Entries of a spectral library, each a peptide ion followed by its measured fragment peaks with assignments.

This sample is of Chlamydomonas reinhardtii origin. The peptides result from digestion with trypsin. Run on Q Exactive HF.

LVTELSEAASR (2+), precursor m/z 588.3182
120.081 ... 35
129.102 ... 112
130.087 ... 39
136.076 ... 76
147.113 ... 73
157.134 ... 49
166.061 ... 46
171.149 ... 53
175.119 ... 123 y1
203.103 ... 46
212.103 ... 43
219.136 ... 54
231.097 ... 73
240.098 ... 118
260.197 ... 55
283.140 ... 34
294.151 ... 44
304.161 ... 62
341.144 ... 40
369.140 ... 204
394.172 ... 54
397.282 ... 35
404.213 ... 101
418.209 ... 60
440.178 ... 106
476.247 ... 78
479.249 ... 38
489.242 ... 39
499.262 ... 44
506.274 ... 98
510.762 ... 43
533.263 ... 59 y5
548.277 ... 86
554.299 ... 119
564.807 ... 60
570.305 ... 67
607.292 ... 60
611.330 ... 50
620.309 ... 317 y6
639.309 ... 702
667.392 ... 65
678.342 ... 232
681.331 ... 343
691.379 ... 198
715.383 ... 68 y7-H2O
733.380 ... 327 y7
738.378 ... 319
762.417 ... 549
770.359 ... 82
801.393 ... 88
809.422 ... 128
828.391 ... 250
837.484 ... 91
862.425 ... 175 y8
883.461 ... 173
891.461 ... 188
906.464 ... 328
916.418 ... 278
931.484 ... 113
941.474 ... 312
945.474 ... 155 y9-H2O
963.474 ... 1000 y9
977.501 ... 996
992.517 ... 280
P(correct): 99%

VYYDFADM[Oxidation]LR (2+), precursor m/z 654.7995
129.102 ... 28
136.076 ... 118 imm(Y)
147.112 ... 12
155.081 ... 20
158.092 ... 12 y1-NH3
175.119 ... 135 y1
185.164 ... 56
201.123 ... 13
210.025 ... 36
213.159 ... 20
235.144 ... 140 a2
239.155 ... 38
254.150 ... 126
263.139 ... 63 b2
272.171 ... 129
279.097 ... 13
299.138 ... 27
302.099 ... 12
303.536 ... 16
328.186 ... 27
339.239 ... 90
367.234 ... 194
371.239 ... 33 y3-CH4SO
376.185 ... 27
384.261 ... 37
422.275 ... 26
435.237 ... 25 y3
452.324 ... 70
480.315 ... 128
557.304 ... 82 y5-CH4SO
621.303 ... 120 y5
637.403 ... 467
704.368 ... 348 y6-CH4SO
723.368 ... 177
768.368 ... 225 y6
819.404 ... 343 y7-CH4SO
883.397 ... 228 y7
982.467 ... 1000 y8-CH4SO
1098.534 ... 415
P(correct): 99%

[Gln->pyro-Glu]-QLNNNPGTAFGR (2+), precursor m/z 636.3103
120.081 ... 46 imm(F)
123.989 ... 10
129.102 ... 112
130.086 ... 20
136.076 ... 47
155.081 ... 15
159.091 ... 27
173.128 ... 15
175.119 ... 103 y1
197.128 ... 40 a2
201.135 ... 12
203.103 ... 13
207.111 ... 22 b2-H2O
210.025 ... 61
211.008 ... 15
213.160 ... 12
219.114 ... 12
219.136 ... 21
225.123 ... 42 b2
226.118 ... 22
229.092 ... 14
232.140 ... 27 y2
235.108 ... 26
244.165 ... 26
246.182 ... 16
254.150 ... 18
259.091 ... 23
260.197 ... 43
262.150 ... 31
263.102 ... 62
268.030 ... 63
272.174 ... 43
281.196 ... 22
288.200 ... 29
293.217 ... 49
294.181 ... 33
300.170 ... 37
301.186 ... 16
303.522 ... 29
339.164 ... 47 b3
379.207 ... 70 y3
407.263 ... 11
413.190 ... 61
414.210 ... 29
429.270 ... 27
452.228 ... 47
453.750 ... 37
459.136 ... 66
522.245 ... 56
549.315 ... 60
550.221 ... 119 b5-NH3
577.307 ... 95
615.293 ... 68
627.334 ... 45
645.203 ... 64
669.327 ... 91
688.347 ... 74
705.366 ... 1000 y7
751.365 ... 89
783.426 ... 87
845.445 ... 134
929.537 ... 132
931.456 ... 545
1059.556 ... 889
P(correct): 99%